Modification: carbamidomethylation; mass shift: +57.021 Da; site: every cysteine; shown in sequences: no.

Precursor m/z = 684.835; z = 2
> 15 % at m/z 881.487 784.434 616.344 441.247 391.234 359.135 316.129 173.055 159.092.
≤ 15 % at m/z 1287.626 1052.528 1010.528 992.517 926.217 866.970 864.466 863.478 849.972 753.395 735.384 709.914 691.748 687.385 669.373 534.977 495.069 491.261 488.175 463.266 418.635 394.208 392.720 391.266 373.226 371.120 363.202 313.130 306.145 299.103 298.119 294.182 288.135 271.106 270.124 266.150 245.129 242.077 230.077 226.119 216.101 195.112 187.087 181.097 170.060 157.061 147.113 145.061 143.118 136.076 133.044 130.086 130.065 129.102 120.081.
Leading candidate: (+43.01)-EWEPPAPQPFK (very likely)
Modifications: carbamylation on the N-terminus | Monoisotopic mass: 1367.6510 Da | Matched intensity: 82% | Bond coverage: 9 of 10 | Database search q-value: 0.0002 | Source protein: Eukaryotic translation initiation factor 3 subunit B (LOC113494682, A0A7E5VL21) | Protein's organism: Trichoplusia ni | Measured neutral mass: 1367.655 Da
What each peak is:
- y1, 147.113
- y2, 294.182
- y3, 391.234
- y5, 616.344
- y6, 687.385
- y7, 784.434
- y7^2, 392.720
- y8, 881.487
- y8^2, 441.247
- y9, 1010.528
- b1, 173.055
- b2, 359.135
- b3, 488.175
- y1-H2O, 129.102
- y1-NH3, 130.086
- y3-H2O, 373.226
- y8-NH3, 864.466
- y9-H2O, 992.517
- a1, 145.061
- int PP, 195.112
- int PQ, 226.119
- int PF, 245.129
- int PPA, 266.150
- int WE-CO, 288.135
- int WE-H2O, 298.119
- int WE, 316.129
- int PPAP, 363.202
- int PAPQ, 394.208
- int PPAPQ, 491.261
- Imm-F, 120.081
- Imm-W, 159.092

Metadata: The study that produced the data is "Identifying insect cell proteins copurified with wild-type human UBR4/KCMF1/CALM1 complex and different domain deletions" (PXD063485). Source organism: Trichoplusia ni. Complexes overexpressed in High Five cells, purified by HisTrap and size-exclusion chromatography; in-solution urea denaturation, DTT/IAA, digestion with trypsin, LysC or AspN (semi-specific N-terminal search); Orbitrap Exploris 480. Sample conditions: strain: High Five cells; material: purified recombinant human UBR4/KCMF1/CALM1 complex with copurified insect proteins; extract: HisTrap affinity and size-exclusion purification. Digestion protease: trypsin. Instrument = Orbitrap Exploris 480; fragmentation = HCD.